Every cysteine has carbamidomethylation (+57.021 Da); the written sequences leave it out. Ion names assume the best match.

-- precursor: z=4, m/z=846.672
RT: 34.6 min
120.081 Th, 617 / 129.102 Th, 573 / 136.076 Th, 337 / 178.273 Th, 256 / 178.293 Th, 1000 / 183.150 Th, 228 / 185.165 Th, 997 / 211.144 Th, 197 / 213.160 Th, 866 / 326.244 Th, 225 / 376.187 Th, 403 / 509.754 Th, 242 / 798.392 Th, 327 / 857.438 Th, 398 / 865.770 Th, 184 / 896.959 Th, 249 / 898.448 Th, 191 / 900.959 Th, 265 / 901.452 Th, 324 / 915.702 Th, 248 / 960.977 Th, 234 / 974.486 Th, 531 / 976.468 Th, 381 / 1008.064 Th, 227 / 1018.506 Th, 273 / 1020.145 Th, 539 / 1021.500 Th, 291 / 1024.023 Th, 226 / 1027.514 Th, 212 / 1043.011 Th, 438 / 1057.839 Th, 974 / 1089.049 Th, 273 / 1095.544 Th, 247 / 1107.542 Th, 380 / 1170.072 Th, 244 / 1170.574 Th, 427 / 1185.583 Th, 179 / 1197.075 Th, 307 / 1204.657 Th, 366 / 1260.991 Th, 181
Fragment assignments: 857.44 is y13(2+), 900.96 is y14(2+), 974.49 is y15(2+), 1024.02 is y16(2+), 1170.07 is y18(2+), 976.47 is y23(3+), 1020.15 is y24(3+), 1057.84 is y25(3+), 1095.54 is y26(3+), 213.16 is b2, 326.24 is b3, 129.10 is y1-18, 1027.51 is b9-18, 1197.08 is b20-17(2+), 185.17 is a2, 376.19 is internal EVF, 120.08 is Imm-F, 136.08 is Imm-Y, 1170.57 is y18(2+)+i
Ranked matches: {"VLLMEDSEKYEVFSPVEREEFLFCLFK": "90%"}
Molecular formula: C157H235N33O46S2; Theoretical neutral mass: 3382.6505 Da; Intensity explained: 58%; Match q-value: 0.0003; From protein: Cilia- and flagella-associated protein 300 (Cfap300, Q8CC70); Protein's organism: Mus musculus; Measured neutral mass: 3382.659 Da

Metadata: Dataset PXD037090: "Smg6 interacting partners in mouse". The biological material was derived from Mus musculus. Sample conditions: material: chromatoid body from testis; genotype: control (Smg6 floxed, Ngn3-Cre negative); extract: DDX4 immunoprecipitation (chromatoid body isolation). The protease here was trypsin. Fragment spectra were generated by HCD and measured on LTQ Orbitrap Elite.